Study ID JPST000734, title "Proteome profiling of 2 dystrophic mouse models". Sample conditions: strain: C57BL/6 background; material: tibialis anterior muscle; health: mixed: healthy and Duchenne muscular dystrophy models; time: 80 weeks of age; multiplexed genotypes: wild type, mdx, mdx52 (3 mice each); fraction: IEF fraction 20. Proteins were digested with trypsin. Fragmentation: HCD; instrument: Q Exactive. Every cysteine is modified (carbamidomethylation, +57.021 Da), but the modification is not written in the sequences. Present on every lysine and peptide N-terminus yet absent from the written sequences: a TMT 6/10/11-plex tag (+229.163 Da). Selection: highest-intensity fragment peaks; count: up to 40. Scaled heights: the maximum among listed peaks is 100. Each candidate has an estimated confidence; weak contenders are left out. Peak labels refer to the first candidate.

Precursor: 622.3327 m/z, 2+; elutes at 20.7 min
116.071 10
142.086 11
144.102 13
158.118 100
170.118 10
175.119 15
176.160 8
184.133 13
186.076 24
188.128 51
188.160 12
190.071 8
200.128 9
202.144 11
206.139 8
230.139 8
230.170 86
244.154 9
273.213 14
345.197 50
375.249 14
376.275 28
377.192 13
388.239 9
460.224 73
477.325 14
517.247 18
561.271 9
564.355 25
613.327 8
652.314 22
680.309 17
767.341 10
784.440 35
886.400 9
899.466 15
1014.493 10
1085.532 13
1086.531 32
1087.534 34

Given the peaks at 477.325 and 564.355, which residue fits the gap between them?
For a gap of 87.030, the match is serine (S), with residue mass 87.032.

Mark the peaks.
whole tag 230.17, b1 345.20, y1 376.28, b2 460.22, y2 477.33, b3 517.25, y3 564.36, precursor-H2O^2+ 613.33, a4 652.31, b4 680.31, b5 767.34, y5 784.44, y6 899.47

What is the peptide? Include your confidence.
DDGYSTK (prob. 99%)

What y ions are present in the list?
y1, y2, y3, y5 and y6.

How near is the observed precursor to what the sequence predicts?
m/z calculated: 622.3322. Resulting error: +0.9 ppm.

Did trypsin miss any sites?
No, none.

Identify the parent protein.
RNA-binding motif protein, X chromosome (Rbmx, Q9WV02), residues 211 to 217; the same sequence is also encoded elsewhere (other genes: 2).